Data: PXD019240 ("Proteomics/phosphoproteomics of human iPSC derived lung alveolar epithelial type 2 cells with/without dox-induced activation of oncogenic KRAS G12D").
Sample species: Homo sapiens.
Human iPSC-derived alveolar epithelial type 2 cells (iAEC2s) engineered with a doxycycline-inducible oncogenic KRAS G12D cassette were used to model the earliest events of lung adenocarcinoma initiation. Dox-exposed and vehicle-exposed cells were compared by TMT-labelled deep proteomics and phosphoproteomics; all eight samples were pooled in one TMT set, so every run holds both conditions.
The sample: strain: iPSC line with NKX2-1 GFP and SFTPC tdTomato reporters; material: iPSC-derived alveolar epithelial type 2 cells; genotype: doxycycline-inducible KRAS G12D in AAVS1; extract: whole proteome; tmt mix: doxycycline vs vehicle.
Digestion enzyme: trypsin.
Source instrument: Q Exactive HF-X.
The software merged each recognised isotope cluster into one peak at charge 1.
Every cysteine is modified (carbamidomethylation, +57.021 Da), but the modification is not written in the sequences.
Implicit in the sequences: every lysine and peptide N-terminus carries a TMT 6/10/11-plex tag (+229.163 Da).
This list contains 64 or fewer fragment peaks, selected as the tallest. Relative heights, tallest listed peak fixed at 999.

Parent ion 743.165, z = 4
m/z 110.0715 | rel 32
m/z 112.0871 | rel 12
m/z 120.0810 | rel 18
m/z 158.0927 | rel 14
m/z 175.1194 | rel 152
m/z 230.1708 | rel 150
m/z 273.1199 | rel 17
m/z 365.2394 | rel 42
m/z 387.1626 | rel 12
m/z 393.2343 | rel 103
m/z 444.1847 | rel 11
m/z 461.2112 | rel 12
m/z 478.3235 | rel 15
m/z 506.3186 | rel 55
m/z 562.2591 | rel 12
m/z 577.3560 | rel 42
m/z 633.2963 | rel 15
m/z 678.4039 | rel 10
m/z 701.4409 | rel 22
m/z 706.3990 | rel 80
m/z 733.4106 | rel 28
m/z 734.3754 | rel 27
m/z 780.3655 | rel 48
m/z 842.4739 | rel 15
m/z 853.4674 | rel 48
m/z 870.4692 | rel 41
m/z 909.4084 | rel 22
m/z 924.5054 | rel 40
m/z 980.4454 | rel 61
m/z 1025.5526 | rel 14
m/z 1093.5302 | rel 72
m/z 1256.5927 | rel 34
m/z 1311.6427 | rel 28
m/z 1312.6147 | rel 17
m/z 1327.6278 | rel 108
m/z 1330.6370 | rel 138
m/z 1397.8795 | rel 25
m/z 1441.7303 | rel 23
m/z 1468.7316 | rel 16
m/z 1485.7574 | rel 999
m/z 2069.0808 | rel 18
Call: FLNEHLQEACTPELKPVEK - toss-up
Precursor neutral mass: 2968.631 Da
Peak annotations:
110.0715: imm H
120.0810: imm F
230.1708: cleaved tag
701.4409: y4
733.4106: b4
842.4739: a5
870.4692: b5
1397.8795: y8